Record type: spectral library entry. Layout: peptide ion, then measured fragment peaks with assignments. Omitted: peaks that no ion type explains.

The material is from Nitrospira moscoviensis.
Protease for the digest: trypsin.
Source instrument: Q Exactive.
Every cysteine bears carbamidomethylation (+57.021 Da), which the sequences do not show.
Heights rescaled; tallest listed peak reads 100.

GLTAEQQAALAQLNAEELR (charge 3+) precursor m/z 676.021
256.16   100 "internal AAL"
731.37   81 "y6"
844.45   61 "y7"
175.12   61 "y1"
143.12   55 "a2"
288.20   50 "y2"
617.32   43 "y5"
972.51   40 "y8"
171.11   39 "b2"
955.47   31 "y8-17"
714.34   31 "y6-17"
852.41   29 "b9-18"
254.15   26 "b3-18"
546.29   25 "y4"
1043.54   24 "y9"
272.16   22 "b3"
Confidence: 99%